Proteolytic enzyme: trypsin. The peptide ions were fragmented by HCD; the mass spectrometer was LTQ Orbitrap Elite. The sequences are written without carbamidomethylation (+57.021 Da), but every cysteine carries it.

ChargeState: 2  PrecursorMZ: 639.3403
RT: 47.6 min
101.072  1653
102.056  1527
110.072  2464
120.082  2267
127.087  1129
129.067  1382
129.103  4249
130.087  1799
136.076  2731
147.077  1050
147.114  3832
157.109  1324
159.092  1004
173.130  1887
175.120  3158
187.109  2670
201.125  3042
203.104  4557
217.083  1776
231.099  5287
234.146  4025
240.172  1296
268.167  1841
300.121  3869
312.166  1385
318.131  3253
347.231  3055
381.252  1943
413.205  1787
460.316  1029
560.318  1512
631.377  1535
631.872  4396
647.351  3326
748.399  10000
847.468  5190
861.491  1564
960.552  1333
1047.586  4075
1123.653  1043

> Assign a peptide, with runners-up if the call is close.
TESLVTSGQISR - high, 99%

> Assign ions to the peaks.
101.072 is Imm-Q | 102.056 is Imm-E | 157.109 is y1-H2O | 173.130 is int(SL-CO) | 175.120 is y1 | 201.125 is int(SL) | 203.104 is a2 | 217.083 is int(ES) | 231.099 is b2 | 300.121 is b3-H2O | 318.131 is b3 | 413.205 is b4-H2O | 560.318 is y5 | 647.351 is y6 | 748.399 is y7 | 847.468 is y8 | 960.552 is y9 | 1047.586 is y10

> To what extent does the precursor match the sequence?
The calculated m/z comes out at 639.3384, for an error of +2.9 ppm.

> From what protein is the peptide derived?
Mitochondrial genome maintenance protein MGM101 (MGM101, Q5AI97), residues 166 to 177.